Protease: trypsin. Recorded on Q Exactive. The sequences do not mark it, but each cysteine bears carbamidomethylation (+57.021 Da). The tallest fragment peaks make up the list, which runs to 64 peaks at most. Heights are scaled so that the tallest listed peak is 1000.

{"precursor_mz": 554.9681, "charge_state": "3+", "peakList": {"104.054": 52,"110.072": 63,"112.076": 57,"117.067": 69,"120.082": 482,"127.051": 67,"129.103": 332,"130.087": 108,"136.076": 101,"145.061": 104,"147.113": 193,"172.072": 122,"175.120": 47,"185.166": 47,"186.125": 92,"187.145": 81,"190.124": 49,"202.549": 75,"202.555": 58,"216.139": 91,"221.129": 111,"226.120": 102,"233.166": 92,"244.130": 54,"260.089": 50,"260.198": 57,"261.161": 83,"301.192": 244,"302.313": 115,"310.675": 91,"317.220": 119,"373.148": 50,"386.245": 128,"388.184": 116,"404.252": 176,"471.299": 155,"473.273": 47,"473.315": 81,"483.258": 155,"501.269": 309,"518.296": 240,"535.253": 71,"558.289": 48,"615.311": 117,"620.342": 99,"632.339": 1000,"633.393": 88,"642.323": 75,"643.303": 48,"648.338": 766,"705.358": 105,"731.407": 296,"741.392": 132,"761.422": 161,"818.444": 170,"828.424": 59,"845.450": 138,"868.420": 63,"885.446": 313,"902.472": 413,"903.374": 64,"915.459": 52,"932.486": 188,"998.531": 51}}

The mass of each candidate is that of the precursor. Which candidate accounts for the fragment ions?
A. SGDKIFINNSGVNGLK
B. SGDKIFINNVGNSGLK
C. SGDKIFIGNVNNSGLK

C. The b and y ions that match come to 10 for A, 12 for B and 17 for C.

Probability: 0.99
Annotated peaks: [(117.067, "a2"), (120.082, "F immonium"), (127.051, "b2-H2O"), (129.103, "y1-H2O"), (130.087, "y1-NH3"), (145.061, "b2"), (147.113, "y1"), (172.072, "internal-GN"), (233.166, "internal-IF-CO"), (244.130, "internal-DK"), (260.089, "b3"), (260.198, "y2"), (261.161, "internal-IF"), (317.220, "y3"), (373.148, "internal-NNSG"), (386.245, "y4-H2O"), (388.184, "b4"), (404.252, "y4"), (473.273, "a5"), (483.258, "b5-H2O"), (501.269, "b5"), (518.296, "y5"), (615.311, "y6-NH3"), (620.342, "a6"), (632.339, "y6"), (648.338, "b6"), (731.407, "y7"), (761.422, "b7"), (818.444, "b8"), (828.424, "y8-NH3"), (845.450, "y8"), (885.446, "y9-NH3"), (902.472, "y9"), (915.459, "b9-NH3"), (932.486, "b9"), (998.531, "y10-NH3")]